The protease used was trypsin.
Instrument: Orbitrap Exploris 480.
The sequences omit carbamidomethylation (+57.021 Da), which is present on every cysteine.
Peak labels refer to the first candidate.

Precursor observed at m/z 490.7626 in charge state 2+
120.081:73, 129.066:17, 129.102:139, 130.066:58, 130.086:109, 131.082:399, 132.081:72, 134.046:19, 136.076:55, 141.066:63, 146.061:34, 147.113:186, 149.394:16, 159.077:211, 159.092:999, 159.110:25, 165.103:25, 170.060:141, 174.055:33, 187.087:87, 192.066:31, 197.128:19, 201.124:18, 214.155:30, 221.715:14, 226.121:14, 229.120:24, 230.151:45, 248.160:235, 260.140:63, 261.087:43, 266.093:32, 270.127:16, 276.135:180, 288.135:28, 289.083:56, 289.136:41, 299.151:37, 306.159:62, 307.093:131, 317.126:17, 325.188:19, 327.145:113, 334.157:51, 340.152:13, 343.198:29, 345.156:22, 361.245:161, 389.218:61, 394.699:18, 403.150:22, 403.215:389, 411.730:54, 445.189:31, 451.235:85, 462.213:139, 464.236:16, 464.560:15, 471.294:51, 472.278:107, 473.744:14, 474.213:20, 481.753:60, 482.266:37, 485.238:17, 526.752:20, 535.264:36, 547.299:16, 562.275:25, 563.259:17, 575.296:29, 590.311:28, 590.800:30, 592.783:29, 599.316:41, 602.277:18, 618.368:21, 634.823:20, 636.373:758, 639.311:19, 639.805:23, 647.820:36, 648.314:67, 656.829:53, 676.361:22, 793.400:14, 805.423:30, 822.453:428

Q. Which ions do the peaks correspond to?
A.
m/z 159.09: immonium W
m/z 636.37: y5
m/z 822.45: y6
m/z 131.08: a2
m/z 403.22: y6-NH3++
m/z 248.16: y2
m/z 159.08: b2
m/z 147.11: y1
m/z 276.14: internal-FQ
m/z 361.25: y3
m/z 129.10: y1-H2O
m/z 462.21: internal-WFQ
m/z 327.15: b3-H2O
m/z 130.09: y1-NH3
m/z 472.28: y4-NH3
m/z 120.08: immonium F
m/z 141.07: b2-H2O
m/z 260.14: internal-TW-CO
m/z 306.16: internal-WF-CO
m/z 389.22: internal-FQI
m/z 411.73: y6++
m/z 334.16: internal-WF
m/z 471.29: y4-H2O
m/z 230.15: y2-H2O
m/z 805.42: y6-NH3
m/z 343.20: internal-QIT
m/z 575.30: internal-WFQI
m/z 288.14: internal-TW
m/z 345.16: b3
m/z 618.37: y5-H2O
m/z 474.21: b4-H2O
m/z 325.19: internal-QIT-H2O
m/z 602.28: b5-H2O
m/z 563.26: internal-TWFQ
m/z 270.13: internal-TW-H2O

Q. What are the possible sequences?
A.
#1 GTWFQITK: 0.98

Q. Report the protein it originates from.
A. DNA, SC111 (AO090701000540, Q2U877, Aspergillus oryzae), residues 140 to 147.

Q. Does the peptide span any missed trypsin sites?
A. It has none.